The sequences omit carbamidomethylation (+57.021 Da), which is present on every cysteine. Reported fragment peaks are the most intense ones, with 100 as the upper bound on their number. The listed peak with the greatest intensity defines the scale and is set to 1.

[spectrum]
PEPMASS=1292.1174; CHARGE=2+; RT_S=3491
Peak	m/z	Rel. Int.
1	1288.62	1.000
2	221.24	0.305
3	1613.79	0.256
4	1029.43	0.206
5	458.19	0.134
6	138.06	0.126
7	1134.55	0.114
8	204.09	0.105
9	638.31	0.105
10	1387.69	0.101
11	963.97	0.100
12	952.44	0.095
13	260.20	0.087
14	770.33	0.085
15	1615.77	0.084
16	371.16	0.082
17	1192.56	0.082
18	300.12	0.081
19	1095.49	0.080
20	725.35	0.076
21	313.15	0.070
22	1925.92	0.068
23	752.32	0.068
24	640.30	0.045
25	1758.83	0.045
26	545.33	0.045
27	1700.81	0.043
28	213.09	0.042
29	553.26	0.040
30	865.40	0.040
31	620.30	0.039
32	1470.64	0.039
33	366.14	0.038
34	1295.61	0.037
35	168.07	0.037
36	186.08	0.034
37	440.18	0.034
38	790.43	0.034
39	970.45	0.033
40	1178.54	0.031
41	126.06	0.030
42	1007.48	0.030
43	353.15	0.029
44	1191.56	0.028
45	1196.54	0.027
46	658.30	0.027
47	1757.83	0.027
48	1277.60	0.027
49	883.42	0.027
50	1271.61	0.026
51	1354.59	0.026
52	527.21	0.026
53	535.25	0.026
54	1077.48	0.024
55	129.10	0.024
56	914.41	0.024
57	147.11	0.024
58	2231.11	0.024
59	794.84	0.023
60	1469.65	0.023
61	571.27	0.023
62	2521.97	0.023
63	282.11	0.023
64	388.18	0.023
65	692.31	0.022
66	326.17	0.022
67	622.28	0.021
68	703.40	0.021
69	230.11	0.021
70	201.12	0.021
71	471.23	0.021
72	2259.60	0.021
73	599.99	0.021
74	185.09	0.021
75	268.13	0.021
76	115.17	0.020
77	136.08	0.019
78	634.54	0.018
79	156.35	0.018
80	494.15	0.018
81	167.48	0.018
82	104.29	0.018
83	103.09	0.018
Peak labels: 147.11 = y(1) +K, 260.20 = y(2) +L, 545.33 = y(5) +GLD, 703.40 = y(7) +SA, 790.43 = y(8) +S, 1134.55 = y(11) +PCS, 1191.56 = y(12) +G, 1288.62 = y(13) +P, 1387.69 = y(14) +V, 1613.79 = y(16) +PE, 1700.81 = y(17) +S, 1757.83 = y(18) +G, 1925.92 = y(20) +PA, 201.12 = b(2) +SL, 571.27 = b(6), 658.30 = b(7) +S, 883.42 = b(10) +PAG, 970.45 = b(11) +S, 1196.54 = b(13) +PE, 1295.61 = b(14) +V, 129.10 = y(1)-H2O, 553.26 = b(6)-H2O, 640.30 = b(7)-H2O, 865.40 = b(10)-H2O, 952.44 = b(11)-H2O, 1178.54 = b(13)-H2O, 1277.60 = b(14)-H2O, 185.09 = internal SP, 213.09 = internal PD, 282.11 = internal PDS-H2O, 300.12 = internal PDS, 313.15 = internal SPAG, 326.17 = internal LPD, 371.16 = internal PDSA, 458.19 = internal PDSAS, 1758.83 = y(18) M+1
What it could be:
  SLPDSASPAGSPEVPGPCSSSAGLDLK, probability 99%
Elemental formula: C108H175N29O42S | Monoisotopic mass: 2582.2170 Da | Precursor error: +1.3 ppm | Matched intensity: 56% | Bonds covered: 15 of 26 | Species: Homo sapiens | Neutral mass: 2582.220 Da

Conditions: Taxon: Homo sapiens. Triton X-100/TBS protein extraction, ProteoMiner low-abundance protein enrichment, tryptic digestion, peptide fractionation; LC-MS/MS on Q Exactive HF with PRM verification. Recorded for this sample: material: kidney tissue; method: LC-MS/MS, Q Exactive HF. Digestion enzyme: trypsin. Fragmentation was done with HCD.